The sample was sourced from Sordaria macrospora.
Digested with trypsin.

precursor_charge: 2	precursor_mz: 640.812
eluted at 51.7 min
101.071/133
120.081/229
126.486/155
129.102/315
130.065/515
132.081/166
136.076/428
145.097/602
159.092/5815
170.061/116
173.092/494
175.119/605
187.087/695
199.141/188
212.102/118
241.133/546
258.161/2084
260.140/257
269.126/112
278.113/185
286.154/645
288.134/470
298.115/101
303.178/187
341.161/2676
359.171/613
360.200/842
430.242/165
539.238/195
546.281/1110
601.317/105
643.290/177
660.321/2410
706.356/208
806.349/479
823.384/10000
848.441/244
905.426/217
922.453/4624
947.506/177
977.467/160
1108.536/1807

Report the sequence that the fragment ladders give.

Precursor (2+) at m/z 640.812: neutral mass 1279.609 Da.

Start at 19.018 (water plus a proton) and follow the y series from the C-terminus:
y1 175.119: +156.101 = R
y2 303.178: +128.059 = Q
y3 360.200: +57.022 = G
y4 546.281: +186.081 = W
y5 660.321: +114.040 = N
y6 823.384: +163.063 = Y
y7 922.453: +99.069 = V
y8 1108.536: +186.083 = W
MH+ minus the last y ion: 172.08 = a gap that may be A + T (this step gives no order)

b series from the N-terminal end, starting value H+ (1.007):
b2 173.092: +172.085 = a gap that may be A + T (this step gives no order)
b3 359.171: +186.079 = W

That gives [gap 172.085]WVYNWGQR; these steps do not settle the rest.

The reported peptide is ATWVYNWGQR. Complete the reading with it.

172.085 Da is AT, whose residues add up to 172.085.
Calculated mass 1279.610 Da; observed 1279.609 Da.

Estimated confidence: 99%
Assigned peaks:
101.07  Imm-Q
136.08  Imm-Y
145.10  a2
159.09  Imm-W
173.09  b2
175.12  y1
260.14  int. TW-CO
278.11  int. YN
286.15  y2-NH3
288.13  int. TW
303.18  y2
341.16  b3-H2O
359.17  b3
360.20  y3
546.28  y4
643.29  y5-NH3
660.32  y5
823.38  y6
905.43  y7-NH3
922.45  y7
1108.54  y8